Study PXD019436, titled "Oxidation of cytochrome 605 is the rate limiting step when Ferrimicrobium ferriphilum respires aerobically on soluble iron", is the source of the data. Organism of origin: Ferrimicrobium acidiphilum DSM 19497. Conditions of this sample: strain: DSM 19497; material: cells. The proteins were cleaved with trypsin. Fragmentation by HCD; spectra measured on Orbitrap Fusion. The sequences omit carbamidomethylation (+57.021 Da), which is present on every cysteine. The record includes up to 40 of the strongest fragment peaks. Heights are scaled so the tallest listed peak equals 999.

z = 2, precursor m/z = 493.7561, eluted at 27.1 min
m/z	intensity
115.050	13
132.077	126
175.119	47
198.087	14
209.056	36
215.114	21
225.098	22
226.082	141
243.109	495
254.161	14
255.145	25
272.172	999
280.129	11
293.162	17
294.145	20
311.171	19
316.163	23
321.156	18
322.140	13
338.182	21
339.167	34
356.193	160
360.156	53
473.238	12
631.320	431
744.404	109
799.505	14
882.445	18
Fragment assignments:
175.119	y1
215.114	a2
225.098	b2-H2O
226.082	b2-NH3
243.109	b2
254.161	y2-H2O
255.145	y2-NH3
272.172	y2
316.163	y5++
338.182	b3-H2O
339.167	b3-NH3
356.193	b3
360.156	int(PFD)
473.238	int(IPFD)
631.320	y5
744.404	y6
Suggested sequence: NQIPFDPR
How sure: very strong
Modified residues: none; Precursor error: -0.5 ppm; Matched intensity: 89%; Bond coverage: 4 of 7; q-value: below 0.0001; Organism: Ferrimicrobium acidiphilum; Observed mass: 985.498 Da; Order not shown by the fragments: N1-Q2, P4-D6